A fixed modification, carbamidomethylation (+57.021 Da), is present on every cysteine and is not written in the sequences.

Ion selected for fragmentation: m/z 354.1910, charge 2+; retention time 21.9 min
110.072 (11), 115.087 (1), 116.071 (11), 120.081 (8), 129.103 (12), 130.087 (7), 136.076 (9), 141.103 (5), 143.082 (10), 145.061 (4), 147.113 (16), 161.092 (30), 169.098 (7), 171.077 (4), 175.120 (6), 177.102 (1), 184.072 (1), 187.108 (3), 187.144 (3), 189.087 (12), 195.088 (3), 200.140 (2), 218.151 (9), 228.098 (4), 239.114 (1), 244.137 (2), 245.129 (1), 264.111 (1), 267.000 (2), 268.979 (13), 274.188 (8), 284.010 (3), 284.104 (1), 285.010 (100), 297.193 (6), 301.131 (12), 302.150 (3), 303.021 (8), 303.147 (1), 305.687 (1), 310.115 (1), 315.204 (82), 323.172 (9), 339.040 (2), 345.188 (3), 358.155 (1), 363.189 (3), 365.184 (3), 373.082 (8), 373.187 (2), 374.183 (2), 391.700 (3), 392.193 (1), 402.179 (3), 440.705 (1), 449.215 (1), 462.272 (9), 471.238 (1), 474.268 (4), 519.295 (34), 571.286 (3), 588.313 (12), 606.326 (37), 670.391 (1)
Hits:
* TSGFPAK [very strong]
PTMs: none; Error: +3.5 ppm; Source protein: Cadherin-6 (CDH6, P55285); Precursor neutral mass: 706.367 Da; Order not shown by the fragments: none
Matched peaks: y1 = 147.113 | y2 = 218.151 | y3 = 315.204 | y4 = 462.272 | y5 = 519.295 | y6 = 606.326 | b2 = 189.087 | y1-H2O = 129.103 | y1-NH3 = 130.087 | y2-H2O = 200.140 | y3-H2O = 297.193 | y6-H2O = 588.313 | b2-H2O = 171.077 | b3-H2O = 228.098 | a2 = 161.092 | precursor-H2O++ = 345.188 | int PA-CO = 141.103 | int SG = 145.061 | int PA = 169.098 | int FP = 245.129 | int GFP = 302.150 | int GFPA = 373.187 | F immonium = 120.081

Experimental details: Species of origin: Homo sapiens. Enzyme used for proteolysis: trypsin. Tandem mass spectra were obtained by HCD.